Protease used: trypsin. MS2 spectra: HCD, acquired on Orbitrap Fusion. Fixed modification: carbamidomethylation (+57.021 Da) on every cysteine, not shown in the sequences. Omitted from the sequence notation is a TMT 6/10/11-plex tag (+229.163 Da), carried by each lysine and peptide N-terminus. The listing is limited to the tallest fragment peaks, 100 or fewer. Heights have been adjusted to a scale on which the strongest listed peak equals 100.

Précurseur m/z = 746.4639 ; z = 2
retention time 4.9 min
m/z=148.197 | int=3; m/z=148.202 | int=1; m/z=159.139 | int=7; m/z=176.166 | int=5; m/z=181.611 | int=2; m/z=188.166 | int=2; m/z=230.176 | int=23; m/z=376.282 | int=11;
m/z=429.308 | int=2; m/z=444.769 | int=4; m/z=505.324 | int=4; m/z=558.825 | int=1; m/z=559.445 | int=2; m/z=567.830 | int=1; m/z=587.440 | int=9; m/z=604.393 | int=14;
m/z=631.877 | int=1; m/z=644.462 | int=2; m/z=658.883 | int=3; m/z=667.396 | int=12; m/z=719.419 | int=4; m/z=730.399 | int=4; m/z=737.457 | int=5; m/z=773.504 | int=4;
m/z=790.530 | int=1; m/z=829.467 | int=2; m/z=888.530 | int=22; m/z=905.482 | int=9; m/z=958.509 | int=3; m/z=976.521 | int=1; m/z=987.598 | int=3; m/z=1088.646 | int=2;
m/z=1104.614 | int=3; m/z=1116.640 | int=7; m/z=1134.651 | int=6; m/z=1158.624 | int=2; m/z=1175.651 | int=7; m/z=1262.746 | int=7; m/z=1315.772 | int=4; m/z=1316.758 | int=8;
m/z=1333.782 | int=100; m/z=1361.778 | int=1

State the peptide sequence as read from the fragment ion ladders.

The precursor ion at m/z 746.4639 carries charge 2+, so its neutral mass is 1490.913 Da.

y ladder from the C-terminus, baseline water + proton = 19.018:
y1 376.282: +357.264 = K(+229.16)
y2 505.324: +129.042 = E
y3 604.393: +99.069 = V
y4 719.419: +115.026 = D
y? 905.482: +186.063 = a gap that could be W, or A + D, or E + G
From the end of the y ladder to the whole peptide (MH+): 586.44 = K(+229.16) with the terminal +229.16

b series | from N-terminus | start H+ (1.007):
b1 587.440: +586.433 = K(+229.16) with the terminal +229.16
b2 644.462: +57.022 = G
b3 773.504: +129.042 = E
b4 888.530: +115.026 = D
b5 987.598: +99.068 = V
b6 1116.640: +129.042 = E
From the last b ion up to MH+ less water: 357.27 = K(+229.16)

Result: KGEDVEK, 1490.891 Da (calculated).

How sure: 0.99
Fragment assignments:
888.530 → b4
604.393 → y3
376.282 → y1
905.482 → y6
587.440 → b1
1116.640 → b6
737.457 → precursor-H2O(2+)
505.324 → y2
773.504 → b3
444.769 → b4(2+)
719.419 → y4
987.598 → b5
559.445 → a1
1088.646 → a6
644.462 → b2
558.825 → b6(2+)